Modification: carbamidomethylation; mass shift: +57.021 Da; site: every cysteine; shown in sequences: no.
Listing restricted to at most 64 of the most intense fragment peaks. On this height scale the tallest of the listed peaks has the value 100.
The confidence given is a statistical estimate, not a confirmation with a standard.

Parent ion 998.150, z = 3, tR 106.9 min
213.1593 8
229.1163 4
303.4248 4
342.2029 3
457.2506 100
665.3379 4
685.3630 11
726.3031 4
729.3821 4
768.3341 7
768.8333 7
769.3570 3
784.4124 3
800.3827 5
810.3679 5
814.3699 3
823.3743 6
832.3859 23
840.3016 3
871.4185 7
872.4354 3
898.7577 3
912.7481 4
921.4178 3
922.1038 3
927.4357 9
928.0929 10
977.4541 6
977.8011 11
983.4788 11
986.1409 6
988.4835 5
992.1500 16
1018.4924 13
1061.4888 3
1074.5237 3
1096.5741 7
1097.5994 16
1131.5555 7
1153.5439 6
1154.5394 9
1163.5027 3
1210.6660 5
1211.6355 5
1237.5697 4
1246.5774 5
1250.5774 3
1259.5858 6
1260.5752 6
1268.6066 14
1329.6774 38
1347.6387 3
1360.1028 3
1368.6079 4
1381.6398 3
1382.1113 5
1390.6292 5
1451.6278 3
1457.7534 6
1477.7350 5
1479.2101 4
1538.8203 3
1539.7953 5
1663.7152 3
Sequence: none found
Measured neutral mass: 2991.428 Da

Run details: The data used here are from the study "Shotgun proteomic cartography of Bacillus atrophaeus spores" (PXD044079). Sample species: Bacillus atrophaeus ATCC 9372. Sample details: strain: ATCC 9372; material: spores; extract: SDS-PAGE single band, trypsin digest. Protein cleavage by trypsin. These spectra were measured on Q Exactive HF.